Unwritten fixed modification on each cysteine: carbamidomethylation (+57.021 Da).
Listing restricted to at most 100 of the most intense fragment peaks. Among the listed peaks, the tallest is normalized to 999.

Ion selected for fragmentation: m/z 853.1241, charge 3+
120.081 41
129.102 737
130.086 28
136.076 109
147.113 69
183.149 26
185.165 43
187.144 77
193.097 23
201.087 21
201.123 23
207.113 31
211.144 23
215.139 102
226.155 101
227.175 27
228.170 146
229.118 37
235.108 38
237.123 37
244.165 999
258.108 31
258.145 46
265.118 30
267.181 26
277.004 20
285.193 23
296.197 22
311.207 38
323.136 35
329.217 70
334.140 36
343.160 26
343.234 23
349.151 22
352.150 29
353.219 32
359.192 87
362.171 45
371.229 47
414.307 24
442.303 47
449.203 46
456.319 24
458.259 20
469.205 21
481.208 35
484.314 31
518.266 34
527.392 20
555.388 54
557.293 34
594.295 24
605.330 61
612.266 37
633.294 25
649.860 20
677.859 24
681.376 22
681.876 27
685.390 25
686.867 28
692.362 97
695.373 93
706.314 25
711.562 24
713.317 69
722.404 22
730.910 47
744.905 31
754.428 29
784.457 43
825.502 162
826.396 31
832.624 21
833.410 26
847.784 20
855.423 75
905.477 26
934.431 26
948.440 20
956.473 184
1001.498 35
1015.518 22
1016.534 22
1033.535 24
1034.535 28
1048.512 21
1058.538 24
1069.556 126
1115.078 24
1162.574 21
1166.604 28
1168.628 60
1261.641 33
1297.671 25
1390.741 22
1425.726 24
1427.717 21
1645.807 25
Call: VKTLLNDKGYQEVITYSFVDPK (99%)
Precursor error: +1.1 ppm; Matched intensity: 73%; Bond coverage: 18 of 21; Source protein: Phenylalanine--tRNA ligase beta subunit (pheT, Q8XE32); Protein positions: 498-519; Taxon: Escherichia coli; Measured neutral mass: 2556.350 Da; Stretches of unproven order: V1-K2, N6-D7, G9-Y10
Peak annotations:
- y1, 147.113
- y2, 244.165
- y3, 359.192
- y4, 458.259
- y5, 605.330
- y6, 692.362
- y7, 855.423
- y8, 956.473
- y9, 1069.556
- y10, 1168.628
- y11, 1297.671
- y12, 1425.726
- y14, 1645.807
- y18(2+), 1058.538
- y19(2+), 1115.078
- b2, 228.170
- b3, 329.217
- b4, 442.303
- b5, 555.388
- b7, 784.457
- b12(2+), 695.373
- b13(2+), 744.905
- y1-18, 129.102
- y1-17, 130.086
- y2-18, 226.155
- b2-17, 211.144
- b3-18, 311.207
- a4, 414.307
- a5, 527.392
- internal-TL-28, 187.144
- internal-EV-28, 201.123
- internal-SF-28, 207.113
- internal-TL, 215.139
- internal-LL, 227.175
- internal-EV, 229.118
- internal-SF, 235.108
- internal-TY-28, 237.123
- internal-QE, 258.108
- internal-TY, 265.118
- internal-TYS-18, 334.140
- internal-LND, 343.160
- internal-KTL, 343.234
- internal-GYQ, 349.151
- internal-TYS, 352.150
- internal-FVD, 362.171
- internal-SFVD, 449.203
- internal-KTLL, 456.319
- immonium F, 120.081
- immonium Y, 136.076

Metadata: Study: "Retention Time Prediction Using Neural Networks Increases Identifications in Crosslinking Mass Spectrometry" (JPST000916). The specimen is from Escherichia coli. Sample details: material: Fanconi anaemia monoubiquitin ligase complex; extract: SCX fractionation; fraction: SCX 25 to 28. The proteins had been digested by trypsin. The data come from Q Exactive.